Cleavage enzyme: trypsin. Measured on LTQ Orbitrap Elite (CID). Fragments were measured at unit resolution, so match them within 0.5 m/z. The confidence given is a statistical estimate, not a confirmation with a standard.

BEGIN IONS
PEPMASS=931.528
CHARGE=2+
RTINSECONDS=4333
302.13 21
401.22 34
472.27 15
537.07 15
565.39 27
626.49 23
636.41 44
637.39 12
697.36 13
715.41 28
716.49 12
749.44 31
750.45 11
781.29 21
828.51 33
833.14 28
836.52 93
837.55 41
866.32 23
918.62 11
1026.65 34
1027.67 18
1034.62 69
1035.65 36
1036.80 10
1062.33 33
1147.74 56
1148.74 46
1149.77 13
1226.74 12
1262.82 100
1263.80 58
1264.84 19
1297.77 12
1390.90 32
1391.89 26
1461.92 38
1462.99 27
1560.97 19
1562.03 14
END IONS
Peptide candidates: {"MK(+42.01)VAKDLVVSLAYQVR": 0.98}
Modifications: acetylation on K2
Elemental formula: C84H144N22O23S
Monoisotopic mass: 1861.0495 Da
Matched intensity: 88%
Cleavages seen: 11 of 15
Precursor neutral mass: 1861.041 Da
Marked peaks: 565.39 [y4]; 636.41 [y5]; 749.44 [y6]; 836.52 [y7]; 1034.62 [y9]; 1147.74 [y10]; 1262.82 [y11]; 1390.90 [y12]; 1461.92 [y13]; 1560.97 [y14]; 781.29 [y14++]; 866.32 [y15++]; 302.13 [b2]; 401.22 [b3]; 472.27 [b4]; 715.41 [b6]; 828.51 [b7]; 1026.65 [b9]; 1226.74 [b11]; 1297.77 [b12]; 918.62 [y8-NH3]; 697.36 [b6-H2O]; 637.39 [y5 isotope]; 716.49 [b6 isotope]; 750.45 [y6 isotope]; 837.55 [y7 isotope]; 1027.67 [b9 isotope]; 1035.65 [y9 isotope]; 1148.74 [y10 isotope]; 1263.80 [y11 isotope]; 1391.89 [y12 isotope]; 1462.99 [y13 isotope]; 1562.03 [y14 isotope]